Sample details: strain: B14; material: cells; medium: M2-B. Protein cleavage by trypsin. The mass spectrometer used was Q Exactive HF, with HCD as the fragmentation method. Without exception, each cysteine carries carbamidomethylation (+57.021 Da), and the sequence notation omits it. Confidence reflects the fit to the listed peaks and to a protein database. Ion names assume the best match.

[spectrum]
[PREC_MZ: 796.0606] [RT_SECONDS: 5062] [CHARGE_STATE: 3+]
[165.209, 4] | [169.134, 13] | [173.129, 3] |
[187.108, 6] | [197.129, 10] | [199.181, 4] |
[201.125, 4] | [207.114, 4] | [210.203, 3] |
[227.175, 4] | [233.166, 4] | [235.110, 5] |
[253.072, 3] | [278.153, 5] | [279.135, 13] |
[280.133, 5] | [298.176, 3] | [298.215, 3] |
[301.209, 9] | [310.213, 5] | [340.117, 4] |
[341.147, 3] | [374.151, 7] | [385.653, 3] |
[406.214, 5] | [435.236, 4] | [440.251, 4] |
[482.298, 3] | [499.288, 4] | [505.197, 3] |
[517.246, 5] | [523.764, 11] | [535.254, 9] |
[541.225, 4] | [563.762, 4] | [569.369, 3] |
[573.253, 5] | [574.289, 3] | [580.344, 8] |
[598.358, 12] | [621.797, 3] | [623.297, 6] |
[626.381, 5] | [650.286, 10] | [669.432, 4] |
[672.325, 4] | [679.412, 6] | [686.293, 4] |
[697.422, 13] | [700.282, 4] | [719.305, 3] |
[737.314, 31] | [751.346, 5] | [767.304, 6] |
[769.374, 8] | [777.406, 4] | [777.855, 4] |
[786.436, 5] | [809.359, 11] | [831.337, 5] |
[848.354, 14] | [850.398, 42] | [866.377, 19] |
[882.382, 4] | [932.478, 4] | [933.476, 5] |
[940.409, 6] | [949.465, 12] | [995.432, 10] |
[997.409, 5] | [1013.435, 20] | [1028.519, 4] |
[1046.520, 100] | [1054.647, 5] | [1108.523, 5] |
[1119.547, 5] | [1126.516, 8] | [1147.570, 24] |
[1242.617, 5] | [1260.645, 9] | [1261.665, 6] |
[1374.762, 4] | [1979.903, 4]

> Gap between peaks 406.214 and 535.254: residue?
Observed difference: 129.040. Matching residue: glutamate (E). Residue mass: 129.043.

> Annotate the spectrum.
278.153 is y2 +MK, 406.214 is y3 +Q, 535.254 is y4 +E, 650.286 is y5 +D, 737.314 is y6 +S, 850.398 is y7 +L, 949.465 is y8 +V, 1046.520 is y9 +P, 523.764 is y9²⁺, 1147.570 is y10 +T, 574.289 is y10²⁺, 1260.645 is y11 +L, 374.151 is b3 +MNQ, 767.304 is b6 +YET, 866.377 is b7 +V, 1013.435 is b8 +F, 1126.516 is b9 +I, 517.246 is y4-H2O, 719.305 is y6-H2O, 1028.519 is y9-H2O, 1119.547 is y19-NH3²⁺, 848.354 is b7-H2O, 995.432 is b8-H2O, 1108.523 is b9-H2O, 169.134 is internal-PV-CO, 173.129 is internal-TV-CO, 197.129 is internal-PV, 199.181 is internal-IL-CO, 201.125 is internal-TV, 227.175 is internal-IL, 298.176 is internal-TPV, 310.213 is internal-PVL

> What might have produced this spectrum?
MNQYETVFILTPVLSDEQMK
Reliability: 99%

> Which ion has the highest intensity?
m/z 1046.520, ion y9, the last 9 residues (PVLSDEQMK), charge 1+.

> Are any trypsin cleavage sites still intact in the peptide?
No, none.

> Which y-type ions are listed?
y2, y3, y4, y5, y6, y7, y8, y9, y10 and y11.

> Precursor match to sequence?
The calculated m/z comes out at 796.0605, for an error of +0.1 ppm.